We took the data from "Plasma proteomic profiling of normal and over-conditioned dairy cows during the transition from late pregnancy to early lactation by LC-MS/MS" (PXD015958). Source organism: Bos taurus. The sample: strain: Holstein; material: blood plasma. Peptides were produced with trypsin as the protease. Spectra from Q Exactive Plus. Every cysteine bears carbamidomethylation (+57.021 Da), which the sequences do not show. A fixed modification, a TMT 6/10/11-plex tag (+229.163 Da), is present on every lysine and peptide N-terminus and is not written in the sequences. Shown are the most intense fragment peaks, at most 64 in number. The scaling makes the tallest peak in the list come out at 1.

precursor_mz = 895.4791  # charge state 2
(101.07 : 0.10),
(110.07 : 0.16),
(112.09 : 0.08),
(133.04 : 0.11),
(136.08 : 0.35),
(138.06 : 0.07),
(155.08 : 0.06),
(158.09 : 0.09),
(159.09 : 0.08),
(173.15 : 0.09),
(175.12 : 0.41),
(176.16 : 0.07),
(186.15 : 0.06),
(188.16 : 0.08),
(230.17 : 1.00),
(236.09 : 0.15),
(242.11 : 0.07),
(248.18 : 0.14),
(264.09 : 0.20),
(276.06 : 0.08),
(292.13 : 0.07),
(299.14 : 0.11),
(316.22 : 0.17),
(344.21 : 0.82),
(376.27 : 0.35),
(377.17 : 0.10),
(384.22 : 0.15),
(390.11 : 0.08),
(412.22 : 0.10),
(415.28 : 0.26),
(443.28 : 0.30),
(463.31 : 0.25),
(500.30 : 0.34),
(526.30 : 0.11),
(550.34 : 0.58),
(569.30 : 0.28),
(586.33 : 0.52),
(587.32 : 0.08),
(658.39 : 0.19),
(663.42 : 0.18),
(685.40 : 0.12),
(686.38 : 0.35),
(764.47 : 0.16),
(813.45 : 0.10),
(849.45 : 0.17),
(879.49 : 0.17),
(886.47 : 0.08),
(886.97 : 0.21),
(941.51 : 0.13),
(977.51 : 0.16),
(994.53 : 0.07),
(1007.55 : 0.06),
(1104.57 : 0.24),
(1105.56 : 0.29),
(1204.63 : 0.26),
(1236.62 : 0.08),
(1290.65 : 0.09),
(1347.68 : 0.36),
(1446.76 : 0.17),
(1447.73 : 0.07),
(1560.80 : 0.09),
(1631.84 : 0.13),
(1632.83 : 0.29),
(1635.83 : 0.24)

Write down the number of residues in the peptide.
Its length is 14 residues.

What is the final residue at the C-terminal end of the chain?
Arginine [R].

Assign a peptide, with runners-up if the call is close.
NVGWYQQVPGSGLR - 99%

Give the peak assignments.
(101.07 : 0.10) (Imm-Q),
(110.07 : 0.16) (?),
(112.09 : 0.08) (Imm-R-NH3),
(133.04 : 0.11) (?),
(136.08 : 0.35) (Imm-Y),
(138.06 : 0.07) (?),
(155.08 : 0.06) (internal PG),
(158.09 : 0.09) (y1-NH3),
(159.09 : 0.08) (Imm-W),
(173.15 : 0.09) (?),
(175.12 : 0.41) (y1),
(176.16 : 0.07) (?),
(186.15 : 0.06) (?),
(188.16 : 0.08) (?),
(230.17 : 1.00) (tag ion),
(236.09 : 0.15) (?),
(242.11 : 0.07) (internal PGS),
(248.18 : 0.14) (?),
(264.09 : 0.20) (?),
(276.06 : 0.08) (?),
(292.13 : 0.07) (internal YQ),
(299.14 : 0.11) (internal PGSG),
(316.22 : 0.17) (a1),
(344.21 : 0.82) (b1),
(376.27 : 0.35) (?),
(377.17 : 0.10) (?),
(384.22 : 0.15) (?),
(390.11 : 0.08) (?),
(412.22 : 0.10) (internal PGSGL),
(415.28 : 0.26) (a2),
(443.28 : 0.30) (b2),
(463.31 : 0.25) (?),
(500.30 : 0.34) (b3),
(526.30 : 0.11) (?),
(550.34 : 0.58) (?),
(569.30 : 0.28) (y6-NH3),
(586.33 : 0.52) (y6),
(587.32 : 0.08) (?),
(658.39 : 0.19) (a4),
(663.42 : 0.18) (?),
(685.40 : 0.12) (y7),
(686.38 : 0.35) (b4),
(764.47 : 0.16) (?),
(813.45 : 0.10) (y8),
(849.45 : 0.17) (b5),
(879.49 : 0.17) (?),
(886.47 : 0.08) (p-H2O²⁺),
(886.97 : 0.21) (p-NH3²⁺),
(941.51 : 0.13) (y9),
(977.51 : 0.16) (b6),
(994.53 : 0.07) (?),
(1007.55 : 0.06) (?),
(1104.57 : 0.24) (y10),
(1105.56 : 0.29) (b7),
(1204.63 : 0.26) (b8),
(1236.62 : 0.08) (?),
(1290.65 : 0.09) (y11),
(1347.68 : 0.36) (y12),
(1446.76 : 0.17) (y13),
(1447.73 : 0.07) (?),
(1560.80 : 0.09) (?),
(1631.84 : 0.13) (?),
(1632.83 : 0.29) (?),
(1635.83 : 0.24) (?)